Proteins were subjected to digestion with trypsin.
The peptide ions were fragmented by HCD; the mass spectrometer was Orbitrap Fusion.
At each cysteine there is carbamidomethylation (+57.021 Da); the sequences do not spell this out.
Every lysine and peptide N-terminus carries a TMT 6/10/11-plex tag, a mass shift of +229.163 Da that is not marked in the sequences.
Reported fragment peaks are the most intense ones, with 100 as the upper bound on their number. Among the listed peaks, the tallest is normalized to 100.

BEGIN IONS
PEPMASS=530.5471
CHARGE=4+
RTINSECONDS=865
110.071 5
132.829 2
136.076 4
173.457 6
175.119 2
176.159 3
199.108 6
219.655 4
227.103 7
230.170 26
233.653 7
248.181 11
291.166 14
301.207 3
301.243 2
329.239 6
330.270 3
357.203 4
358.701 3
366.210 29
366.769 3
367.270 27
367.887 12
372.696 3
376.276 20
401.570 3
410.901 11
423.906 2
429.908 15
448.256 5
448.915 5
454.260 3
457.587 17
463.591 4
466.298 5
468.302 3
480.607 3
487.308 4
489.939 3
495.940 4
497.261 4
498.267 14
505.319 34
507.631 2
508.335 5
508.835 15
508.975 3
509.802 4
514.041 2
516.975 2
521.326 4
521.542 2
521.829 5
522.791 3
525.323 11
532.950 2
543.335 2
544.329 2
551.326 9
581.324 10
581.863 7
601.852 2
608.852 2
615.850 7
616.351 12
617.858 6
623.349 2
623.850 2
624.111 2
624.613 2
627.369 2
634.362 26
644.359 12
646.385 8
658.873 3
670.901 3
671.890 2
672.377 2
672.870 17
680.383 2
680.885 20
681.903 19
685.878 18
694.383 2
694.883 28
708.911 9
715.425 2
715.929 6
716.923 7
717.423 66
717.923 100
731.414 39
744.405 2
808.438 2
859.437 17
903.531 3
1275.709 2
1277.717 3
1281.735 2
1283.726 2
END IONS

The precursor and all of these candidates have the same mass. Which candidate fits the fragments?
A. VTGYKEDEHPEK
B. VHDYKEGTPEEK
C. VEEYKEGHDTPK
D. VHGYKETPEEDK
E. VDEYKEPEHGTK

VHDYKEGTPEEK, option B.

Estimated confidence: 99%
Explained peaks:
- 110.071: Imm-H
- 136.076: Imm-Y
- 230.170: cleaved tag
- 233.653: b2^2
- 291.166: b3^2
- 301.243: a1
- 329.239: b1
- 357.203: y4-18^2
- 366.210: y4^2
- 367.887: b5^3
- 372.696: b4^2
- 376.276: y1
- 410.901: b6^3
- 429.908: b7^3
- 463.591: b8^3
- 466.298: b2
- 487.308: y2-18
- 495.940: b9^3
- 505.319: y2
- 544.329: internal KEG
- 551.326: b5^2
- 581.324: b3
- 615.850: b6^2
- 616.351: y3-18
- 634.362: y3
- 644.359: b7^2
- 685.878: b8-18^2
- 694.883: b8^2
- 731.414: y4